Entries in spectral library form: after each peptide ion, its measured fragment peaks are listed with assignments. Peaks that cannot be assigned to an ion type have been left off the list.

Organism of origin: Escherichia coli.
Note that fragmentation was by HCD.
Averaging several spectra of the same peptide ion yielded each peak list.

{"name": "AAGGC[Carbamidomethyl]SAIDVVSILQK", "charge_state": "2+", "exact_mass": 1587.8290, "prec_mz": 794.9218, "peaks": [[115.087,0.41,"a2"],[129.102,0.76,"y1-H2O"],[130.086,0.43,"y1-NH3"],[133.043,0.59,"immonium C(cam)"],[143.082,0.45,"b2"],[147.113,0.91,"y1"],[257.125,0.32,"b4"],[258.145,0.52,"y2-NH3"],[275.080,0.31,"GGC[Carbamidomethyl] internal"],[275.172,0.44,"y2"],[300.155,0.46,"AID internal"],[388.255,0.86,"y3"],[588.373,0.81,"y5"],[687.440,0.49,"y6"],[786.509,0.40,"y7"],[901.537,1.00,"y8"],[1014.621,0.72,"y9"],[1085.658,0.41,"y10"],[1172.689,0.48,"y11"]]}
Estimated probability: 99%